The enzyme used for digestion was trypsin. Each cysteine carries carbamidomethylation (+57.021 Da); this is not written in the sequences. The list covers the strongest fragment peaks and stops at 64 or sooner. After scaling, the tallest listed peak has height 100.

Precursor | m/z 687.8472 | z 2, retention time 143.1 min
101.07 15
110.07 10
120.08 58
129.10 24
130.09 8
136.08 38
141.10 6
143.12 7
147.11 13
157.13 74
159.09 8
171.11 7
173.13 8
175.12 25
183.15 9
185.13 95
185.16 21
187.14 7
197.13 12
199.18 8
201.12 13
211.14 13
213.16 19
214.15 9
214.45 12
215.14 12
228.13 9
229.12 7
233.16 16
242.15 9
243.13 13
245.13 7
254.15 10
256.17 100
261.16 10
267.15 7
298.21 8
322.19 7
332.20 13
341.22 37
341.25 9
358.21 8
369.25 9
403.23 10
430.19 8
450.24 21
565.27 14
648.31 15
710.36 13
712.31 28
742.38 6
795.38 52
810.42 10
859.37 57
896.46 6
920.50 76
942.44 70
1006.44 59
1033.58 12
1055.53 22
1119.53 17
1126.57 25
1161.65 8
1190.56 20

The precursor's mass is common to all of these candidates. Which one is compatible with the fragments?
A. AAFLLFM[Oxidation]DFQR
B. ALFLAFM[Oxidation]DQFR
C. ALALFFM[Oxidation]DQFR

Which one? C, ALALFFM[Oxidation]DQFR. Ion matches (b and y): 8 for A, 11 for B and 14 for C.

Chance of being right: 99%
Fragment ions: 101.07 [imm. Q], 120.08 [imm. F], 157.13 [a2], 175.12 [y1], 185.13 [b2], 233.16 [int. LF-CO], 256.17 [b3], 261.16 [int. LF], 298.21 [int. LAL], 322.19 [y2], 332.20 [int. ALF], 341.25 [a4], 369.25 [b4], 430.19 [y6^2+], 450.24 [y3], 565.27 [y4], 648.31 [y5-CH4SO], 712.31 [y5], 795.38 [y6-CH4SO], 810.42 [b7], 859.37 [y6], 942.44 [y7-CH4SO], 1006.44 [y7], 1055.53 [y8-CH4SO], 1119.53 [y8], 1126.57 [y9-CH4SO], 1190.56 [y9]